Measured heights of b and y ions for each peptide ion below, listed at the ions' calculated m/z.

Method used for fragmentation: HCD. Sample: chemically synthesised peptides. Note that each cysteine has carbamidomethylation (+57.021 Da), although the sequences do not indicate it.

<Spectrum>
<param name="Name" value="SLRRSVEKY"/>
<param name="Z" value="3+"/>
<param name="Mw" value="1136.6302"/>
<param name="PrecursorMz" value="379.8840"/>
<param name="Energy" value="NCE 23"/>
<mz_values>182.081 257.166 350.217 414.738 478.785</mz_values>
<intensity_values>263 35 43 201 1000</intensity_values>
<label>"y1" "b4(2+)" "b6(2+)" "b7(2+)" "b8(2+)"</label>
</Spectrum>

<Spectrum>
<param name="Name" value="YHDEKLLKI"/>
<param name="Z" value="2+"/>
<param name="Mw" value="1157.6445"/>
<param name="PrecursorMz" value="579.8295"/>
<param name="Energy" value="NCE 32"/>
<mz_values>132.102 260.197 301.130 373.281 393.693 416.156 450.235 486.365 498.298 514.282 545.199 614.460 673.294 743.503 786.378 858.529 899.462 995.588</mz_values>
<intensity_values>57 494 1000 72 40 203 40 55 804 415 109 54 147 106 342 552 537 62</intensity_values>
<label>"y1" "y2" "b2" "y3" "b6(2+)" "b3" "b7(2+)" "y4" "y8(2+)" "b8(2+)" "b4" "y5" "b5" "y6" "b6" "y7" "b7" "y8"</label>
</Spectrum>

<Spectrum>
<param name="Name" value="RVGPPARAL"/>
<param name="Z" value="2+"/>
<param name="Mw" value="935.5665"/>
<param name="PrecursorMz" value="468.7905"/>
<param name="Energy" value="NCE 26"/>
<mz_values>132.102 203.139 256.177 313.198 367.725 403.243 410.251 578.341 624.383 681.404 780.473</mz_values>
<intensity_values>153 220 116 175 1000 350 97 220 225 379 658</intensity_values>
<label>"y1" "y2" "b2" "b3" "b7(2+)" "b8(2+)" "b4" "b6" "y6" "y7" "y8"</label>
</Spectrum>

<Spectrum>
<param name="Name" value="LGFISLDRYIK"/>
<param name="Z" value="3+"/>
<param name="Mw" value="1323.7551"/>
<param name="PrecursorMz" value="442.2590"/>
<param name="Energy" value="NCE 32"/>
<mz_values>147.113 171.113 260.197 290.184 318.181 404.240 423.260 447.756 504.298 518.297 577.832 579.361 606.343 694.388 807.472 894.504 1007.588 1065.573</mz_values>
<intensity_values>273 182 59 20 102 32 21 388 476 16 312 119 1000 133 177 656 122 92</intensity_values>
<label>"y1" "b2" "y2" "y4(2+)" "b3" "y6(2+)" "y3" "y7(2+)" "y8(2+)" "b5" "y9(2+)" "y4" "y10(2+)" "y5" "y6" "y7" "y8" "b9"</label>
</Spectrum>

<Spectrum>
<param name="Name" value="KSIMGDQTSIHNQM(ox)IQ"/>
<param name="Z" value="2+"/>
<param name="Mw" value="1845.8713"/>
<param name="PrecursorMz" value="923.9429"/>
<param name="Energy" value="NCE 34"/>
<mz_values>147.076 216.134 260.160 329.218 407.196 460.259 599.798 632.307 656.819 720.849 786.356 794.366 861.413 986.472 1061.530 1087.520 1198.589 1387.627</mz_values>
<intensity_values>1000 428 399 466 174 408 501 541 673 906 653 735 167 164 553 154 370 163</intensity_values>
<label>"y1" "b2" "y2" "b3" "y3" "b4" "b11(2+)" "b6" "b12(2+)" "b13(2+)" "y6" "b14(2+)" "b8" "y8" "b10" "y9" "b11" "y12"</label>
</Spectrum>